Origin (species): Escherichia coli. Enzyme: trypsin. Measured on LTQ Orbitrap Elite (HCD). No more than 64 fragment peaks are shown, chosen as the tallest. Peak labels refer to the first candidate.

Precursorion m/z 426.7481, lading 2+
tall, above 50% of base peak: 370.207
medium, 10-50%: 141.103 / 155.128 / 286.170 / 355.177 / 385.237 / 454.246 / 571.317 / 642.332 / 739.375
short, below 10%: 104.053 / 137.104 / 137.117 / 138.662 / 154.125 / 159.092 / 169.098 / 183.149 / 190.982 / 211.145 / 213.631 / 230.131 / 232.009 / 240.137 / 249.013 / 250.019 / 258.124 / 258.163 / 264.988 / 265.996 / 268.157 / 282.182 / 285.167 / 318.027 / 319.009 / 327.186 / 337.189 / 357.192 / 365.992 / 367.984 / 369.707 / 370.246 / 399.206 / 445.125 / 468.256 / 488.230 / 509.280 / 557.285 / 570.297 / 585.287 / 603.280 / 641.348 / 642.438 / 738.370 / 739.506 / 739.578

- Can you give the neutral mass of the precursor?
  The value is 851.482 Da, the product of (m/z − 1.00728) and 2.

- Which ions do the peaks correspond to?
  y1 at 155.128 | y2 at 286.170 | y3 at 385.237 | y4 at 571.317 | y6^2+ at 370.207 | b2 at 211.145 | b3 at 282.182 | y1-18 at 137.117 | y2-18 at 268.157 | a2 at 183.149 | internal PA-28 at 141.103 | internal PA at 169.098 | internal AW-28 at 230.131 | internal AW at 258.124 | internal PAW at 355.177 | internal AWV at 357.192 | internal PAWV at 454.246 | internal AWVM at 488.230 | internal PAWVM at 585.287 | immonium M at 104.053 | immonium W at 159.092

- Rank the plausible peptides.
  LPAWVMK[Label:13C(6)15N(2)]
Confidence: near certain